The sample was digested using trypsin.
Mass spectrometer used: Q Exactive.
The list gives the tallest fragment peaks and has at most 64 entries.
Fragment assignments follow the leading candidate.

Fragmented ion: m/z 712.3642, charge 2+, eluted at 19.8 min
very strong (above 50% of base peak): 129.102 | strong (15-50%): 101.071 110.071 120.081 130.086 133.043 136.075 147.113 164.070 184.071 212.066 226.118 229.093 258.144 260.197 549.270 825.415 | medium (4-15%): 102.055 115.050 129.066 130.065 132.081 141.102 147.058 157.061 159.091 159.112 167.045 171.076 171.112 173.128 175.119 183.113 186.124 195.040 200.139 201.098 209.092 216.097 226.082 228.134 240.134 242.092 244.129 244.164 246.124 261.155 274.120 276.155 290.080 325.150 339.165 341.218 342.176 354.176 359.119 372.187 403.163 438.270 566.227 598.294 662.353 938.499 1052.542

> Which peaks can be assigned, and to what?
147.11 y1 +K
260.20 y2 +L
549.27 y4 +C[Carbamidomethyl]E
662.35 y5 +I
825.42 y6 +Y
938.50 y7 +I
1052.54 y8 +N
244.13 b2 +DK
372.19 b3 +Q
129.10 y1-H2O
130.09 y1-NH3
226.12 b2-H2O
354.18 b3-H2O
403.16 int(IC[Carbamidomethyl]E)
566.23 int(YIC[Carbamidomethyl]E)
101.07 Imm-Q
102.06 Imm-E
133.04 Imm-C(cam)
136.08 Imm-Y

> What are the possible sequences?
DKQNIYIC[Carbamidomethyl]ELK, probability 99%

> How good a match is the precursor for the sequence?
The mass error is -2.7 ppm, as the calculated m/z is 712.3661.

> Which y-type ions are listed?
y1, y2, y4, y5, y6, y7 and y8.

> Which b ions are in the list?
b2 and b3.

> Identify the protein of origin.
Copper-transporting ATPase (PF3D7_0904900, Q8I3A0), residues 389 to 399.